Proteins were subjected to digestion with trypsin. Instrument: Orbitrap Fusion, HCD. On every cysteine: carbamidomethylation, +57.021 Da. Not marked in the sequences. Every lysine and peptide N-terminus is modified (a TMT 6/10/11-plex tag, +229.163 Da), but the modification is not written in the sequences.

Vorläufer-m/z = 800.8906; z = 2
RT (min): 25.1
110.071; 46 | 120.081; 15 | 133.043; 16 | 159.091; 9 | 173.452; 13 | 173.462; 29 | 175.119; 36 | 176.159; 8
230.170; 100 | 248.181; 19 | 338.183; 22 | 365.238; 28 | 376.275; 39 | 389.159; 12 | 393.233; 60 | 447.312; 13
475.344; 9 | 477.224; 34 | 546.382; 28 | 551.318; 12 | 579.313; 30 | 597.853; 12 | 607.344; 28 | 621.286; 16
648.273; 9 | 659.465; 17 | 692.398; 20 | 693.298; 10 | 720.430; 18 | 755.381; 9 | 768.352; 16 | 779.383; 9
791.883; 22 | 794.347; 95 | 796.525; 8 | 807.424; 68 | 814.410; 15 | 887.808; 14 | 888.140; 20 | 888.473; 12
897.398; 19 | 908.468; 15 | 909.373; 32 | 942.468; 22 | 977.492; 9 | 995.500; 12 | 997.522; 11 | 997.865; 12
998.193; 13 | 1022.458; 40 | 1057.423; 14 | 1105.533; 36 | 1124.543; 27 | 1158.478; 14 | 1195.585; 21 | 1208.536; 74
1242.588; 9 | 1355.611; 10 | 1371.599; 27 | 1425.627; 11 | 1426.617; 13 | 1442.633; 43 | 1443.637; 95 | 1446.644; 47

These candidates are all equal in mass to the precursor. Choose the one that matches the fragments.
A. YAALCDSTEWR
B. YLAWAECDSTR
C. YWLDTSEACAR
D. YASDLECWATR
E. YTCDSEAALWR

Select C (YWLDTSEACAR).

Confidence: fairly confident, 90%
Fragment matches:
- 175.119: y1 +R
- 477.224: y4 +ACA
- 693.298: y6 +SE
- 794.347: y7 +T
- 909.373: y8 +D
- 1022.458: y9 +L
- 1208.536: y10 +W
- 393.233: b1 +Y
- 579.313: b2 +W
- 692.398: b3 +L
- 807.424: b4 +D
- 908.468: b5 +T
- 995.500: b6 +S
- 1124.543: b7 +E
- 1195.585: b8 +A
- 1355.611: b9 +C
- 389.159: y3-NH3
- 977.492: b6-H2O
- 365.238: a1
- 551.318: a2
- 791.883: precursor-H2O^2
- 133.043: imm(C(cam))
- 159.091: imm(W)
- 230.170: tag ion